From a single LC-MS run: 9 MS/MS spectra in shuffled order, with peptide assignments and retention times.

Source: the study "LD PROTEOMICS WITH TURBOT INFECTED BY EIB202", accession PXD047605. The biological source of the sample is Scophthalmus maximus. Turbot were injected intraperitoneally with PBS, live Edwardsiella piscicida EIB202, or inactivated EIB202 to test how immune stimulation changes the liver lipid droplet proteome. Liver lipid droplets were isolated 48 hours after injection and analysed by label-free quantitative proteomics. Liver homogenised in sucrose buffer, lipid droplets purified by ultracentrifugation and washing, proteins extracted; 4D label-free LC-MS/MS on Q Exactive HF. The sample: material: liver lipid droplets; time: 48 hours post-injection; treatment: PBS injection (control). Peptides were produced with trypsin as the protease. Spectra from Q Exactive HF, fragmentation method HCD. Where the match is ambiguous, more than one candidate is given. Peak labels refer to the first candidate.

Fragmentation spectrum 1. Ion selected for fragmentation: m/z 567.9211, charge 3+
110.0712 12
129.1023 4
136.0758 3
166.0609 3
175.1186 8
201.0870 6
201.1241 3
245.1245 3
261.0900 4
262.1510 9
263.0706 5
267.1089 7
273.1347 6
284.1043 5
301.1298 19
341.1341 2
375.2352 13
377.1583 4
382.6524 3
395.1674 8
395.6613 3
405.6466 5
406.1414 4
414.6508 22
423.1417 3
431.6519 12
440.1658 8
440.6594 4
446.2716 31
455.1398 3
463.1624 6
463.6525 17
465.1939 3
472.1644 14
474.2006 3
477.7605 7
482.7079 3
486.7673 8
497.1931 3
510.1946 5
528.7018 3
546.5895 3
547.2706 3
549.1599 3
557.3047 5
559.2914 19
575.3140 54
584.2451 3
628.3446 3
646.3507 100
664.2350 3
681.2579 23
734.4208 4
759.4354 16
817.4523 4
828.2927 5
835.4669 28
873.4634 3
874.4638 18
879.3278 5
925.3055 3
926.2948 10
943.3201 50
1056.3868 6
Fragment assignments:
175.1186,y1 +R
262.1510,y2 +S
375.2352,y3 +L
446.2716,y4 +A
575.3140,y5 +E
646.3507,y6 +A
759.4354,y7 +L
874.4638,y8 +D
267.1089,b2 +HE
395.1674,b3 +Q
510.1946,b4 +N(+0.98)
681.2579,b6 +GN
341.1341,b6 2+
828.2927,b7 +M(+15.99)
414.6508,b7 2+
943.3201,b8 +D
472.1644,b8 2+
528.7018,b9 2+ +L
245.1245,y2-NH3
557.3047,y5-H2O
628.3446,y6-H2O
377.1583,b3-H2O
664.2350,b6-NH3
405.6466,b7-H2O 2+
406.1414,b7-NH3 2+
879.3278,b8-CH4SO
925.3055,b8-H2O
926.2948,b8-NH3
463.1624,b8-H2O 2+
463.6525,b8-NH3 2+
546.5895,p-CH4SO 3+
201.0870,int. AE
201.1241,int. LS
263.0706,int. M(+15.99)D
110.0712,immonium H
Call: HEQN(+0.98)GNM(+15.99)DLAEALSR - firm
RT (min): 21.4

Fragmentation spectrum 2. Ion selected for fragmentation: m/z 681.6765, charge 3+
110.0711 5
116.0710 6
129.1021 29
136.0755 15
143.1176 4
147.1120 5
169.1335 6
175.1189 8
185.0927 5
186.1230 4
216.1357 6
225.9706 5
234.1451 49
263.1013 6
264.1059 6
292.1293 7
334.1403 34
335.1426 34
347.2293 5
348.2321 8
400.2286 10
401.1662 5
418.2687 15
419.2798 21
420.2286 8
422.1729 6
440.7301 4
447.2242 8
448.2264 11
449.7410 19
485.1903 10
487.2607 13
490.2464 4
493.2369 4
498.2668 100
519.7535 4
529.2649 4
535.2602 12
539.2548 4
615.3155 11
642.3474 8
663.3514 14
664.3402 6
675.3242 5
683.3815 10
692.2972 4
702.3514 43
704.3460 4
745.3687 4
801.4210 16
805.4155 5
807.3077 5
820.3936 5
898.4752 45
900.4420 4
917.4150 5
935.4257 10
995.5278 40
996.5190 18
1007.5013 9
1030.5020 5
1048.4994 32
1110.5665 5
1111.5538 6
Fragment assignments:
175.1189,y1 +R
400.2286,y3 +PQ
487.2607,y4 +S
615.3155,y5 +Q
702.3514,y6 +S
801.4210,y7 +V
898.4752,y8 +P
449.7410,y8 2+
995.5278,y9 +P
498.2668,y9 2+
1110.5665,y10 +D
642.3474,b6
805.4155,b7 +Y
1048.4994,b9 +QD
440.7301,y8-H2O 2+
185.0927,int. SP
292.1293,int. YQ
401.1662,int. N(+0.98)GVE
136.0755,immonium Y
Call: IKN(+0.98)GVEYQDPPVSQSPQR - good
RT (min): 15.0

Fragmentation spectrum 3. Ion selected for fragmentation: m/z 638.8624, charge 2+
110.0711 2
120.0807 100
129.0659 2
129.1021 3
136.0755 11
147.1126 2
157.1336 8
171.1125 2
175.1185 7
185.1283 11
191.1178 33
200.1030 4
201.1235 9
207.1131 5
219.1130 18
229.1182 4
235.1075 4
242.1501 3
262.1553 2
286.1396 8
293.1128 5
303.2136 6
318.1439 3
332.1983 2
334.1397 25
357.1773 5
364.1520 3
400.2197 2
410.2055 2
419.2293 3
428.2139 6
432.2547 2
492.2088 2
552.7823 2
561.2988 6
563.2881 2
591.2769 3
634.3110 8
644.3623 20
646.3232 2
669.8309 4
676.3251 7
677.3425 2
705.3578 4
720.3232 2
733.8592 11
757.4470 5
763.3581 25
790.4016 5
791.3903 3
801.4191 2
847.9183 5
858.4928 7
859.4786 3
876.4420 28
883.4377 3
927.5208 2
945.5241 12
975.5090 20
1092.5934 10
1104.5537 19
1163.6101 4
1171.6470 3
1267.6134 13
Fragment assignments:
147.1126,y1 +K
644.3623,y6
757.4470,y7 +L
858.4928,y8 +T
945.5241,y9 +S
1092.5934,y10 +F
185.1283,b2 +IA
332.1983,b3 +F
419.2293,b4 +S
129.1021,y1-H2O
927.5208,y9-H2O
157.1336,a2
120.0807,immonium F
Call: IAFSTLPELASK - firm
RT (min): 52.7

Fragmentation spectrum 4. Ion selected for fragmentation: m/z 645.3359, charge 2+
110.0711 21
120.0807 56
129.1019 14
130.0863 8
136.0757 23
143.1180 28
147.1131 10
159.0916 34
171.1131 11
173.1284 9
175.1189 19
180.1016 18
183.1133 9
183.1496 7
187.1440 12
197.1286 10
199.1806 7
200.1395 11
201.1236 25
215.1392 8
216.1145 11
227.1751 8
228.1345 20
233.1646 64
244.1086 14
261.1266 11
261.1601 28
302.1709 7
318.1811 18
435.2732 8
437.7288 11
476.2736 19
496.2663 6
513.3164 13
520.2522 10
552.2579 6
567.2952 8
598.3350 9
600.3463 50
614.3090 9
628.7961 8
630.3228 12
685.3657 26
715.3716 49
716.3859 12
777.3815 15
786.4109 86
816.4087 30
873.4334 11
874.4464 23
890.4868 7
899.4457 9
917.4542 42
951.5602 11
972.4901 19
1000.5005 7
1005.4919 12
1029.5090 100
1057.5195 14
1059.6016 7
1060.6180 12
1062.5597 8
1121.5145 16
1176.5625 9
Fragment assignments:
175.1189,y1 +R
513.3164,y4 +PLQ
600.3463,y5 +S
715.3716,y6 +D
786.4109,y7 +A
972.4901,y8 +W
1029.5090,y9 +G
261.1601,b2 +LF
318.1811,b3 +G
233.1646,a2
216.1145,int. GW-CO
244.1086,int. GW
120.0807,immonium F
159.0916,immonium W
Call: LFGWADSPLQR - firm
RT (min): 55.0

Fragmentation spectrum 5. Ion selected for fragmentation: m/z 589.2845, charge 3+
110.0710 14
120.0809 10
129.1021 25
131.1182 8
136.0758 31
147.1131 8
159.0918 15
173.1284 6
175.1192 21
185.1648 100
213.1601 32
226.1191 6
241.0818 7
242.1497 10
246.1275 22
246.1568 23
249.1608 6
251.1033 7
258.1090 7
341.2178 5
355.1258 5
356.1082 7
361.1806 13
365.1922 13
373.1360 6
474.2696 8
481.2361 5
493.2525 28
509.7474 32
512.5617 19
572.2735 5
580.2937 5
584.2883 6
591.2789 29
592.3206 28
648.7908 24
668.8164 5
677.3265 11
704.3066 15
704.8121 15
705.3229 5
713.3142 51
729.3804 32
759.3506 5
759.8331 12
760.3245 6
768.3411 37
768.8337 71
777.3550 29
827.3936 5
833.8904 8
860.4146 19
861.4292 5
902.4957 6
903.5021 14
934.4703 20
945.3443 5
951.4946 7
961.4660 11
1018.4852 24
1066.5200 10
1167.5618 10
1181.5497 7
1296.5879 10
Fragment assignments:
175.1192,y1 +R
493.2525,y4 +NFG
592.3206,y5 +V
729.3804,y6 +H
365.1922,y6 2+
860.4146,y7 +M
961.4660,y8 +T
481.2361,y8 2+
1018.4852,y9 +G
509.7474,y9 2+
1181.5497,y10 +Y
591.2789,y10 2+
1296.5879,y11 +D
648.7908,y11 2+
713.3142,y12 2+ +E
833.8904,y14 2+ +LQ
213.1601,b2 +VL
341.2178,b3 +Q
704.3066,y12-H2O 2+
768.3411,y13-H2O 2+
768.8337,y13-NH3 2+
759.3506,b13-NH3 2+
185.1648,a2
242.1497,int. LQ
258.1090,int. QE
355.1258,int. QED-H2O
373.1360,int. QED
110.0710,immonium H
120.0809,immonium F
136.0758,immonium Y
704.8121,y12-H2O 2+ 13C
Call: VLQEDYGTMHVNFGR - firm
RT (min): 33.4

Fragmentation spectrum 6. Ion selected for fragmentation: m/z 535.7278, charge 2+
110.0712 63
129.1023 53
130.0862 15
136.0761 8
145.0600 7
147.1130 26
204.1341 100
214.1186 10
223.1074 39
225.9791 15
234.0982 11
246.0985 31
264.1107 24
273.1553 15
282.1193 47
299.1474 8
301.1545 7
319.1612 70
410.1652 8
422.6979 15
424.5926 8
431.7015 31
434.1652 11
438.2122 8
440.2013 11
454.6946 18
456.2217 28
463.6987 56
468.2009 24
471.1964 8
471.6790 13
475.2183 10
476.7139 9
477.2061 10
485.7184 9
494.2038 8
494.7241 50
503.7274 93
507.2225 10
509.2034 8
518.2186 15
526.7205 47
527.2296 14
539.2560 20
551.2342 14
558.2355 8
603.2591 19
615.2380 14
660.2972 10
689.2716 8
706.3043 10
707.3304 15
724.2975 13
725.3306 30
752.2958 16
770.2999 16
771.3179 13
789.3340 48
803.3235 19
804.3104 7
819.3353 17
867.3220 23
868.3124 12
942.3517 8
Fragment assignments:
147.1130,y1 +K
204.1341,y2 +G
319.1612,y3 +N(+0.98)
456.2217,y4 +H
603.2591,y5 +M(+15.99)
789.3340,y6 +W
463.6987,y7 2+ +H
507.2225,y8 2+ +S
145.0600,b2 +GS
282.1193,b3 +H
468.2009,b4 +W
615.2380,b5 +M(+15.99)
752.2958,b6 +H
867.3220,b7 +N(+0.98)
434.1652,b7 2+
129.1023,y1-H2O
130.0862,y1-NH3
438.2122,y4-H2O
539.2560,y5-CH4SO
431.7015,y7-CH4SO 2+
475.2183,y8-CH4SO 2+
264.1107,b3-H2O
551.2342,b5-CH4SO
803.3235,b7-CH4SO
440.2013,a4
724.2975,a6
503.7274,p-CH4SO 2+
526.7205,p-H2O 2+
110.0712,immonium H
Call: GSHWM(+15.99)HN(+0.98)GK - firm
RT (min): 0.0

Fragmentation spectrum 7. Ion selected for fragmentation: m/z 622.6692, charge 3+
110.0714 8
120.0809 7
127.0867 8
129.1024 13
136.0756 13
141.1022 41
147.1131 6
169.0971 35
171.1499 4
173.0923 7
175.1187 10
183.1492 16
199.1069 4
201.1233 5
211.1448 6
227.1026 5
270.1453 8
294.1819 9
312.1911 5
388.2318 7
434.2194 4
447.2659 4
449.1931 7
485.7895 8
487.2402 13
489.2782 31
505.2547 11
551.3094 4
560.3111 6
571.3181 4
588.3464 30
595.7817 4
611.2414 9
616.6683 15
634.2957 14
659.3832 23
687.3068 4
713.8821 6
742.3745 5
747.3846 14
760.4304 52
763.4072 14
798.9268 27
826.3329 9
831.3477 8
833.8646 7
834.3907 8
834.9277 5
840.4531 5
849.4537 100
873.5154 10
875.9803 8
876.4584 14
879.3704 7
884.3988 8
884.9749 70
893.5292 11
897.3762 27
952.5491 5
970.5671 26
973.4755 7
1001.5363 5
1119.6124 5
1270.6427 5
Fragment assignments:
175.1187,y1 +R
434.2194,y3 +C(+57.02)V
505.2547,y4 +A
634.2957,y5 +E
747.3846,y6 +L
973.4755,y8 +PE
487.2402,y8 2+
1270.6427,y11 +PLS
713.8821,y12 2+ +R
763.4072,y13 2+ +V
798.9268,y14 2+ +A
849.4537,y15 2+ +T
884.9749,y16 2+ +A
169.0971,b2 +PA
270.1453,b3 +T
893.5292,b9
447.2659,b9 2+
1119.6124,b11 +PE
560.3111,b11 2+
840.4531,y15-H2O 2+
875.9803,y16-H2O 2+
876.4584,y16-NH3 2+
551.3094,b11-H2O 2+
141.1022,a2
616.6683,p-H2O 3+
173.0923,int. AT
183.1492,int. PL-CO
199.1069,int. PE-CO
201.1233,int. LS
211.1448,int. PL
227.1026,int. PE
Call: PATAVRPLSPELEAC(+57.02)VR - firm
RT (min): 32.2

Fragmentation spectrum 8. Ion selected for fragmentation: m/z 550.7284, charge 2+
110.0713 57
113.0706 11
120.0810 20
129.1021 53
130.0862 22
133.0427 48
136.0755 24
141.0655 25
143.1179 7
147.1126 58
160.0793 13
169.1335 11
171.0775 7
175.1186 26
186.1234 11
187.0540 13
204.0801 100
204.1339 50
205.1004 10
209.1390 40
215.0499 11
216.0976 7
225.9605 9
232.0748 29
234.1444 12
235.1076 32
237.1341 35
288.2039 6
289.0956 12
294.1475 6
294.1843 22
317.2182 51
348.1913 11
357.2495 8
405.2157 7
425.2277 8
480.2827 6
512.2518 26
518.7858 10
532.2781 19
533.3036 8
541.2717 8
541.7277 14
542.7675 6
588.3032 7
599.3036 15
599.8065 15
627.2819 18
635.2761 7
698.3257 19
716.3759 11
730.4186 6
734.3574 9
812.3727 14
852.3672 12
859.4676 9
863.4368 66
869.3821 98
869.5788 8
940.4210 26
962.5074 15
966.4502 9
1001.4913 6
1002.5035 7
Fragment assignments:
147.1126,y1 +K
294.1843,y2 +F
425.2277,y3 +M
512.2518,y4 +S
627.2819,y5 +D
698.3257,y6 +A
812.3727,y7 +N
869.3821,y8 +G
940.4210,y9 +A
232.0748,b2 +C(+57.02)A
289.0956,b3 +G
129.1021,y1-H2O
130.0862,y1-NH3
852.3672,y8-NH3
133.0427,a1
204.0801,a2
541.7277,p-H2O 2+
120.0810,immonium F
Call: C(+57.02)AGNADSMFK - firm
RT (min): 12.9

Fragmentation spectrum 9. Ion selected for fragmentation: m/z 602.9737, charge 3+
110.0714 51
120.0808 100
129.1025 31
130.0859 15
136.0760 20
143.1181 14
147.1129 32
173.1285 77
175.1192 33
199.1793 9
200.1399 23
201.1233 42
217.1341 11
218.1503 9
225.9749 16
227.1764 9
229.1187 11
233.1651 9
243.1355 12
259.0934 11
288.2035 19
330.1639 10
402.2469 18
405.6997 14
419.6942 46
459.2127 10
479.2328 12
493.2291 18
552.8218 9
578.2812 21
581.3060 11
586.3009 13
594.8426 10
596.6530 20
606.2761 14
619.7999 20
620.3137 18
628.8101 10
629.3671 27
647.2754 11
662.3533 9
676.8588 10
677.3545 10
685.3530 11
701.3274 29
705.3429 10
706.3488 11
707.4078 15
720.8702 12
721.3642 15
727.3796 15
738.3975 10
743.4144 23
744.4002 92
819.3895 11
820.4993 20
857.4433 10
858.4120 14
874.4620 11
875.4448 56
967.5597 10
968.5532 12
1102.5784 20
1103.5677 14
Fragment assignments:
175.1192,y1 +R
288.2035,y2 +L
402.2469,y3 +N
629.3671,y5 +NL
744.4002,y6 +N(+0.98)
875.4448,y7 +M
1102.5784,y9 +NI
201.1233,b2 +SL
330.1639,b3 +E
459.2127,b4 +E
606.2761,b5 +F
705.3429,b6 +V
819.3895,b7 +N
727.3796,y6-NH3
858.4120,y7-NH3
173.1285,a2
578.2812,a5
677.3545,a6
243.1355,int. LE
259.0934,int. EE
120.0808,immonium F
Call: SLEEFVNIMN(+0.98)NLNLR - good; alternatively SLEEFVNIMNN(+0.98)LNLR - speculative
The doubt is over which residue is modified.
RT (min): 80.5